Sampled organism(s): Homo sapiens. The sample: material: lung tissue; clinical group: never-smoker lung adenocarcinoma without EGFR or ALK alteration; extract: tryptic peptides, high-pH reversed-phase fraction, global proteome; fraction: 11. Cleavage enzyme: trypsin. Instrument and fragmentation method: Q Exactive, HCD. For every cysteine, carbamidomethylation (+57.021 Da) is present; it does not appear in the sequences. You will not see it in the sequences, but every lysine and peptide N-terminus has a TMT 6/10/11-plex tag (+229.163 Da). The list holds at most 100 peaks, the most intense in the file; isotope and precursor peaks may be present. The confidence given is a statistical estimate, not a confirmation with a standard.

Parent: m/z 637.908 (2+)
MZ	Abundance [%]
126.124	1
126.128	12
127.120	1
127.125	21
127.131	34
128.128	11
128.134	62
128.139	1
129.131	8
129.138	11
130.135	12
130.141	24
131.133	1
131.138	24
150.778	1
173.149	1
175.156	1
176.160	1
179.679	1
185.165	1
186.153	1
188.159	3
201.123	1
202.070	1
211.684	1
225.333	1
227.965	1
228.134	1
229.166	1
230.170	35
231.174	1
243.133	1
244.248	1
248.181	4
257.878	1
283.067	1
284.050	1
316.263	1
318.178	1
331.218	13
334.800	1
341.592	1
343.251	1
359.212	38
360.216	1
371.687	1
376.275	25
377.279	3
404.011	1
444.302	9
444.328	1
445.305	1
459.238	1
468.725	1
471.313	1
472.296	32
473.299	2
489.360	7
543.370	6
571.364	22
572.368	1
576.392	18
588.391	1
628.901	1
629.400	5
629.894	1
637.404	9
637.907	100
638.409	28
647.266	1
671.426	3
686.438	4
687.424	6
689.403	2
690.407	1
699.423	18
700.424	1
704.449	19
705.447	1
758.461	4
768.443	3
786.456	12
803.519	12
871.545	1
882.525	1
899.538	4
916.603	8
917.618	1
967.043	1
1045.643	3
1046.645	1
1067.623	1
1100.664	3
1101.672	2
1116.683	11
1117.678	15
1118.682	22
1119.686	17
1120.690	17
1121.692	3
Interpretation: ELVQSLK
Match probability: 0.65
Other candidates: EIVQSLK (0.30)
Matched peaks, taking the likeliest candidate: 126.124 is reporter; 126.128 is reporter; 127.120 is reporter; 127.125 is reporter; 127.131 is reporter; 128.128 is reporter; 128.134 is reporter; 128.139 is reporter; 129.131 is reporter; 129.138 is reporter; 130.135 is reporter; 130.141 is reporter; 131.133 is reporter; 131.138 is reporter; 201.123 is internal SL; 228.134 is internal VQ; 230.170 is tag ion; 231.174 is tag ion isotope; 331.218 is a(1)+; 359.212 is b(1)+; 360.216 is b(1)+ isotope; 376.275 is y(1)+; 377.279 is y(1)+ isotope; 444.302 is a(2)+; 445.305 is a(2)+ isotope; 472.296 is b(2)+; 473.299 is b(2)+ isotope; 489.360 is y(2)+; 543.370 is a(3)+; 571.364 is b(3)+; 572.368 is b(3)+ isotope; 576.392 is y(3)+; 628.901 is prec-H2O++; 629.400 is prec-NH3++; 637.907 is prec++; 638.409 is prec++ isotope; 671.426 is a(4)+; 686.438 is y(4)-H2O+; 687.424 is y(4)-NH3+; 699.423 is b(4)+; 700.424 is b(4)+ isotope; 704.449 is y(4)+; 705.447 is y(4)+ isotope; 758.461 is a(5)+; 768.443 is b(5)-H2O+; 786.456 is b(5)+; 803.519 is y(5)+; 871.545 is a(6)+; 899.538 is b(6)+; 916.603 is y(6)+